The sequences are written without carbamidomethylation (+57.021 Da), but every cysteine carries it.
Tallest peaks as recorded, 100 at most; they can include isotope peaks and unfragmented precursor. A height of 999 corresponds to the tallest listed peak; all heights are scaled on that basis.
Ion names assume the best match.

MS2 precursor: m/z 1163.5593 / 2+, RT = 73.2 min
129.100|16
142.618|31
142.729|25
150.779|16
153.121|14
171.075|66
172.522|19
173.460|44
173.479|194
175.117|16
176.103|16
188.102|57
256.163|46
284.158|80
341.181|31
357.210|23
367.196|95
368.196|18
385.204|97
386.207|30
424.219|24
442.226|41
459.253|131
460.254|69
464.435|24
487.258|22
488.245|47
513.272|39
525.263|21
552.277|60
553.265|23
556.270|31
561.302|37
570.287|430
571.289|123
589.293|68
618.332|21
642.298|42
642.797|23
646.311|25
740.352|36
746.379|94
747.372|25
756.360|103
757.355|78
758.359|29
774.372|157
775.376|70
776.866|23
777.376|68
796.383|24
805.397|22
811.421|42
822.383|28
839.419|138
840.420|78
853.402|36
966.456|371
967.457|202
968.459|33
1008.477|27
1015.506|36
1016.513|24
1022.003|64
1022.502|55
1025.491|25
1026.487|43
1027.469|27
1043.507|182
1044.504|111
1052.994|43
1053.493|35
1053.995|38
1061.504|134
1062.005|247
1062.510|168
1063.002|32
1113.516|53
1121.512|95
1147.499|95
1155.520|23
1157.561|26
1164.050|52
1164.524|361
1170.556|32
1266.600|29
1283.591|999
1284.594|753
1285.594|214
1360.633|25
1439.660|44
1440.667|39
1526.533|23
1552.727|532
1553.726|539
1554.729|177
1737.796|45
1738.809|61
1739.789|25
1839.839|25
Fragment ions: y13 = 1283.59; y13 M+1 = 1284.59; y16 M+1 = 1553.73; y16 = 1552.73; y6 = 570.29; y10 = 966.46; y22²⁺ M+1 = 1062.01; y13 M+2 = 1285.59; y10 M+1 = 967.46; b11 = 1043.51; y16 M+2 = 1554.73; y22²⁺ M+2 = 1062.51; b8 = 774.37; y22²⁺ = 1061.50; y6 M+1 = 571.29; b11 M+1 = 1044.50; b8-H2O = 756.36; P(ox)GLT internal = 385.20; a8 = 746.38; P(ox)GL internal = 284.16; b8 M+1 = 775.38; a5 = 460.25; b6 = 589.29; P(ox)G internal = 171.08; b18-H2O = 1738.81; y6-H2O = 552.28; y11 = 1113.52; b5 = 488.25; y18 = 1737.80; y15 = 1439.66; b11-NH3 = 1026.49; y22-NH3²⁺ = 1052.99; y13²⁺ = 642.30; P(ox)GLTG internal = 442.23; y5 = 513.27; y15 M+1 = 1440.67; y22-NH3²⁺ M+2 = 1054.00; y9 = 853.40; a11 = 1015.51; y22-NH3²⁺ M+1 = 1053.49; y10 M+2 = 968.46; y12 = 1170.56; P(ox)GLT internal M+1 = 386.21; b11-H2O = 1025.49; b14 = 1360.63; b7 = 646.31; b18-NH3 = 1739.79; y8 = 796.38; a11 M+1 = 1016.51; y13²⁺ M+1 = 642.80; y6-NH3 = 553.27; y16²⁺ = 776.87; y1 = 175.12
Matches:
  GFP(ox)GLTGQP(ox)GVP(ox)GFP(ox)GPEGPSGPR 70%
Neutral mass: 2325.104 Da

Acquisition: Sampled organism(s): Labeo rohita. Sample details: material: intestine tissue; treatment: vehicle (PBS injection); time: 48 hours post infection. Protease for the digest: trypsin. Data were collected with HCD fragmentation on Orbitrap Fusion.